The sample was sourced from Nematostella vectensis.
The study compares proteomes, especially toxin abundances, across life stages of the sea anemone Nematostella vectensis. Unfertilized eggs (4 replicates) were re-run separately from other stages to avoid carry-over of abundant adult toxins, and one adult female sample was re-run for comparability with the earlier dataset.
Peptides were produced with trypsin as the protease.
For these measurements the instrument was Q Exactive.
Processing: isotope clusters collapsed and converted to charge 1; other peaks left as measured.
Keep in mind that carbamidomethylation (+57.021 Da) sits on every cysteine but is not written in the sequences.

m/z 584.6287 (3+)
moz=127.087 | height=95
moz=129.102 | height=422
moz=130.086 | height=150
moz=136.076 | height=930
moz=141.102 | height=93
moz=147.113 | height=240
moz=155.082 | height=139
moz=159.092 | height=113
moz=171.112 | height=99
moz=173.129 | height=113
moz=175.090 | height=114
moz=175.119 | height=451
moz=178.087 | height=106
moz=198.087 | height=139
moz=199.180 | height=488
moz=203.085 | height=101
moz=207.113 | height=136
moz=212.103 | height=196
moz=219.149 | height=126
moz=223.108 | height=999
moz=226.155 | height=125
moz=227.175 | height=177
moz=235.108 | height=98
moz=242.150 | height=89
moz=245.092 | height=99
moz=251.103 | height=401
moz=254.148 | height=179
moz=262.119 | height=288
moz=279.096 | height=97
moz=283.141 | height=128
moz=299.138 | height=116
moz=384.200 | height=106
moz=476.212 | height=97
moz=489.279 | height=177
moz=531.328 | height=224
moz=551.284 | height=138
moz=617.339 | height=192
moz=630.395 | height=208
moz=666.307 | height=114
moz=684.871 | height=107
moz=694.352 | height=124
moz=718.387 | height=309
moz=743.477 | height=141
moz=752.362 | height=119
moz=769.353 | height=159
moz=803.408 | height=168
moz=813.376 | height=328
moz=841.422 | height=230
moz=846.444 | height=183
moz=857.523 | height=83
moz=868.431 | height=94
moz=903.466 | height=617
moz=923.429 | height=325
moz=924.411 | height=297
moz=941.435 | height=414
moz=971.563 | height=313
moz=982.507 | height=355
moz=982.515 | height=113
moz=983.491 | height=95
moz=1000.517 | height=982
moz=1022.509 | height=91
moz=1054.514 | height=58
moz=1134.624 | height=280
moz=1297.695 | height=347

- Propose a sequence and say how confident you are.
  #1 FNVDYLPGGATQNSIR 0.99

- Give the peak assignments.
  136.076 imm. Y | 175.119 y1 | 212.103 int(PGG) | 245.092 b2-NH3 | 262.119 b2 | 283.141 int(PGGA) | 476.212 b4 | 489.279 y4 | 617.339 y5 | 718.387 y6 | 752.362 b6 | 846.444 y8 | 903.466 y9 | 982.507 y10-H2O | 983.491 y10-NH3 | 1000.517 y10

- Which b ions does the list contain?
  b2, b4 and b6.

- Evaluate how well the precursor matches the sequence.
  Calculation gives m/z 584.6286, hence an error of +0.2 ppm.